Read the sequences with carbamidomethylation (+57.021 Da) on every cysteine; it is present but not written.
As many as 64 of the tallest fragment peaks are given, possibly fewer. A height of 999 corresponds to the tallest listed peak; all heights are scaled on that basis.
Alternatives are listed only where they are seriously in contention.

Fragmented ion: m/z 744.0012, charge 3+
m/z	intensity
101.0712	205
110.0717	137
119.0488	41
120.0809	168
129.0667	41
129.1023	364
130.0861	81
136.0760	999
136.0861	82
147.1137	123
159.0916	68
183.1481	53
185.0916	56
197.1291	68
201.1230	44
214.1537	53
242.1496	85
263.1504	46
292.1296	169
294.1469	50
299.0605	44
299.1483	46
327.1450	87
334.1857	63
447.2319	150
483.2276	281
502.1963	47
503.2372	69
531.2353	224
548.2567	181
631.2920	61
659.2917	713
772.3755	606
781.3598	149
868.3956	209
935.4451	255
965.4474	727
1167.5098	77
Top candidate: [Delta:H(2)C(2)]-HYGFQLYQSDPSGNYGGWK
Confidence in the match: 0.85
Error: -4.4 ppm | Explained intensity: 89% | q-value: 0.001 | Protein's organism: Homo sapiens | Neutral mass: 2228.982 Da
Peak labels: [(101.0712, "Q immonium"), (110.0717, "H immonium"), (120.0809, "F immonium"), (129.1023, "y(1)-H2O"), (130.0861, "y(1)-NH3"), (136.0760, "Y immonium"), (136.0861, "a(1)"), (147.1137, "y(1)"), (159.0916, "W immonium"), (185.0916, "int. PS"), (214.1537, "int. QL-CO"), (242.1496, "int. QL"), (292.1296, "int. YQ"), (299.1483, "a(2)"), (327.1450, "b(2)"), (447.2319, "y(4)"), (483.2276, "y(9) 2+"), (503.2372, "a(4)"), (531.2353, "b(4)"), (659.2917, "b(5)"), (772.3755, "b(6)"), (781.3598, "y(7)"), (868.3956, "y(8)"), (935.4451, "b(7)"), (965.4474, "y(9)"), (1167.5098, "y(11)")]

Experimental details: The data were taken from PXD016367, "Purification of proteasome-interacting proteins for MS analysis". Sample organism: Homo sapiens. Sample conditions: strain: HCT116; material: cells; genotype: PSMD6-EGFP-3xFLAG knock-in (homozygous); treatment: formaldehyde cross-linking 0.2%; extract: anti-FLAG pull-down, FLAG peptide elution. The peptides result from digestion with trypsin. Data were collected with HCD fragmentation on Q Exactive.